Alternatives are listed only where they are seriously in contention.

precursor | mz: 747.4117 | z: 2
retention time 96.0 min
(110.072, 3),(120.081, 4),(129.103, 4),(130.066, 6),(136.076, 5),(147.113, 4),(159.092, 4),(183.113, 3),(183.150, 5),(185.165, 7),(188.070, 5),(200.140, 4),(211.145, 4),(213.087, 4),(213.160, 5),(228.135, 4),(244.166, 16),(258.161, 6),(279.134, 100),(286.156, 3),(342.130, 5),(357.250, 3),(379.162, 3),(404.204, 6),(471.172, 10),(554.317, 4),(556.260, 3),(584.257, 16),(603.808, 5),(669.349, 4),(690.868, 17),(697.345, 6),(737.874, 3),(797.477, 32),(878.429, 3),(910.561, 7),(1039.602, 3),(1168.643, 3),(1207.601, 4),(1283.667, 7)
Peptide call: LPDEEIPTLELPK
Est. probability: 99%
Competing matches: none close
Calculated mass: 1492.8025 Da
Bond coverage: 9 of 12
Precursor neutral mass: 1492.809 Da
Cleavage: one end was not made by the enzyme
Order not shown by the fragments: P7-E10
Peak assignments: 147.113 is y1 +K, 244.166 is y2 +P, 357.250 is y3 +L, 797.477 is y7, 910.561 is y8 +I, 1039.602 is y9 +E, 1168.643 is y10 +E, 1283.667 is y11 +D, 690.868 is y12(2+) +P, 211.145 is b2 +LP, 584.257 is b5 +DEE, 697.345 is b6 +I, 129.103 is y1-H2O, 183.150 is a2, 556.260 is a5, 669.349 is a6, 342.130 is PDE internal, 471.172 is PDEE internal, 554.317 is PTLEL internal

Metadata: Biological source: Saccharomyces cerevisiae. The proteins underwent trypsin digestion. Recorded with HCD fragmentation (instrument: Q Exactive).